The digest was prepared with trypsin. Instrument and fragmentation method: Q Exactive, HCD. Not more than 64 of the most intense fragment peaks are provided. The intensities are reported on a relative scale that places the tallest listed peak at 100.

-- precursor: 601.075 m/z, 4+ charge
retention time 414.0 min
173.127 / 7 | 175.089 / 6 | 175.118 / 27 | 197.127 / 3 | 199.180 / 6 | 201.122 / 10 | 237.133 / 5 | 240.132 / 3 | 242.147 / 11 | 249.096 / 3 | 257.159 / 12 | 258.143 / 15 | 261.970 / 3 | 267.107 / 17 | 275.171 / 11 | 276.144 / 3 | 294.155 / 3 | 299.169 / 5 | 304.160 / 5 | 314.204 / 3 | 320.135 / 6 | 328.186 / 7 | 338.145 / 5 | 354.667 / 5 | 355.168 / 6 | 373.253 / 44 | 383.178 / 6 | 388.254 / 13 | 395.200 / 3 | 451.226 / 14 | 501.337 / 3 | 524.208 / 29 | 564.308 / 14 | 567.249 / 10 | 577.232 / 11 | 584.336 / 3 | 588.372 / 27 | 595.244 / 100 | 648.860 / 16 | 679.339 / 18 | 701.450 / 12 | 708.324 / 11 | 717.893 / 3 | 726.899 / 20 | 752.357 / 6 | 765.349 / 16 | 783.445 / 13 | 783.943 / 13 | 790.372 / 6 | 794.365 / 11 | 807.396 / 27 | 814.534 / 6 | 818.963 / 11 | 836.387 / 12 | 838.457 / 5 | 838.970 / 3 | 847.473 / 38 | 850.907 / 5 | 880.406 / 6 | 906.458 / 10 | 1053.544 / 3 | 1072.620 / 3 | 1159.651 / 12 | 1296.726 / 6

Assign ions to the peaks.
275.171  y2 +QK
388.254  y3 +L
501.337  y4 +L
588.372  y5 +S
701.450  y6 +L
814.534  y7 +L
1072.620  y9 +EE
1159.651  y10 +S
648.860  y11^2 +H
726.899  y13^2 +GV
783.445  y14^2 +I
818.963  y15^2 +A
847.473  y16^2 +G
267.107  b2 +HE
338.145  b3 +A
524.208  b5 +GE
595.244  b6 +A
708.324  b7 +L
354.667  b7^2
765.349  b8 +G
383.178  b8^2
836.387  b9 +A
794.365  b16^2
850.907  b17^2 +L
257.159  y2-H2O
258.143  y2-NH3
717.893  y13-H2O^2
249.096  b2-H2O
320.135  b3-H2O
577.232  b6-H2O
567.249  a6
173.127  int(LS-CO)
201.122  int(LS)
237.133  int(VH)
242.147  int(LQ)
294.155  int(GVH)
299.169  int(GAIG)
314.204  int(LLS)
783.943  y14^2 M+1

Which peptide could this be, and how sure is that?
HEAGEALGAIGVHSEELLSLLQK
Match probability: 0.99
Other candidates: none
Probable second peptide in the scan: AMSIM(ox)NSFVQDIFER (3+, m/z 601.95): y1 175.118, y2 304.160, y3 451.226, y4 564.308, y5 679.339, y6 807.396, y7 906.458